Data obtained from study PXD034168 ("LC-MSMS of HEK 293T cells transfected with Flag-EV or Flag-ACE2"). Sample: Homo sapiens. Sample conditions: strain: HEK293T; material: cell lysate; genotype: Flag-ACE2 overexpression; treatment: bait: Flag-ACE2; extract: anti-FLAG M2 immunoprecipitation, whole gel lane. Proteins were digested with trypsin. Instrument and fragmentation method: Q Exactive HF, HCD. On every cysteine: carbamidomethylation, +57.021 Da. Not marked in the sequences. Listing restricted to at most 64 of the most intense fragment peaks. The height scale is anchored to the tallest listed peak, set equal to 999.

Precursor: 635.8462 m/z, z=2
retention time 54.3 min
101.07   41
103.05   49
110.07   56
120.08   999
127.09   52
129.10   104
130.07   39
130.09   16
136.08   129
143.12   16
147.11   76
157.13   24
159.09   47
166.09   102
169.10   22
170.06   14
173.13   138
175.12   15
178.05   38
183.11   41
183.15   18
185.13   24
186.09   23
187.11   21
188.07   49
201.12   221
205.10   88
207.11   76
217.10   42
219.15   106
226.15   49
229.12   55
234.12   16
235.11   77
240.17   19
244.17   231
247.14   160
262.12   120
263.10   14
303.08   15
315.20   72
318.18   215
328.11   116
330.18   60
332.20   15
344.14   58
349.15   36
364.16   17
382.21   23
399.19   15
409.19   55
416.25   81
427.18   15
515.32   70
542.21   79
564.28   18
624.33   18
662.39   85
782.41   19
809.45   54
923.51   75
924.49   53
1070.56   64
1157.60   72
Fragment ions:
mz,ion
147.11,y1
244.17,y2
315.20,y3
416.25,y4
515.32,y5
662.39,y6
809.45,y7
923.51,y8
1070.56,y9
1157.60,y10
201.12,b2
129.10,y1-H2O
130.09,y1-NH3
226.15,y2-H2O
183.11,b2-H2O
330.18,b3-H2O
173.13,a2
169.10,int AP
207.11,int SF-CO
217.10,int SF-H2O
219.15,int FV-CO
234.12,int FN-CO
235.11,int SF
247.14,int FV
262.12,int FN
349.15,int SFN
409.19,int FNF
120.08,imm(F)
Matches:
1. ISFNFFVTAPK: 99%
Monoisotopic mass: 1269.6758 Da
Precursor mass error: +1.6 ppm
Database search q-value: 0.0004
Protein match: Angiotensin-converting enzyme 2 (ACE2, Q9BYF1)
Organism: Homo sapiens
Measured neutral mass: 1269.678 Da